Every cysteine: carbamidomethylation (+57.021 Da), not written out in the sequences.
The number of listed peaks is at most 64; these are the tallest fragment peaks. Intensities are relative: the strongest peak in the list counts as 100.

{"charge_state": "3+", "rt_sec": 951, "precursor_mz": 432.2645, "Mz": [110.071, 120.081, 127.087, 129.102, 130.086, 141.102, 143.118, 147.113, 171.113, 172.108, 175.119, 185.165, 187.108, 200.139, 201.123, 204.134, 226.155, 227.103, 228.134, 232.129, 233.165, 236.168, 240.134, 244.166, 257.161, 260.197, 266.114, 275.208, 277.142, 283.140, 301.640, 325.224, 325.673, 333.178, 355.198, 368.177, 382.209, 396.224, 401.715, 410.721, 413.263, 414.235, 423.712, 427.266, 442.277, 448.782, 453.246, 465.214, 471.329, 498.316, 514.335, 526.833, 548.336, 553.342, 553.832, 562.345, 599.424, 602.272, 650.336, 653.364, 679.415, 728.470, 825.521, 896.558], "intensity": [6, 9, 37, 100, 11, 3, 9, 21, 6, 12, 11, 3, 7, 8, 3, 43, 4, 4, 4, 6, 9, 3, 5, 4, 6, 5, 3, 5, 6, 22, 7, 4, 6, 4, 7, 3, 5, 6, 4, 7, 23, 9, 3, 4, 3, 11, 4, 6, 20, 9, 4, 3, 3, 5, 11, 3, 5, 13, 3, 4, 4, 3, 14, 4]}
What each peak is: [(147.11, "y1 +K"), (275.21, "y2 +K"), (471.33, "y4 +PV"), (236.17, "y4++"), (599.42, "y5 +K"), (728.47, "y6 +E"), (825.52, "y7 +P"), (413.26, "y7++"), (896.56, "y8 +A"), (448.78, "y8++"), (498.32, "y9++ +V"), (562.35, "y10++ +Q"), (172.11, "b1 +[Carbamyl]-K"), (129.10, "y1-H2O"), (130.09, "y1-NH3"), (553.34, "y10-H2O++"), (553.83, "y10-NH3++"), (283.14, "b2-NH3"), (382.21, "b3-NH3"), (453.25, "b4-NH3"), (325.22, "int(KPV)"), (355.20, "int(PEK)"), (396.22, "int(QVAP)"), (679.42, "int(PEKPVK)")]
Matches:
1) [Carbamyl]-KQVAPEKPVKK | good, 90%
Modifications: carbamylation on the N-terminus
Chemical formula: C58H103N17O16
Monoisotopic mass: 1293.7769 Da
Error: -4.0 ppm
Explained intensity: 52%
Order not fixed by the main ion series: P8-V9

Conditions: Source species: Homo sapiens. The sample: clinical group: histologically normal; time: adult; material: CD4+ T cells; extract: SDS-PAGE gel protein fractionation; method: gel fractionation, LTQ Orbitrap Velos; fraction: 13. For digestion, trypsin was used. Fragmented by HCD.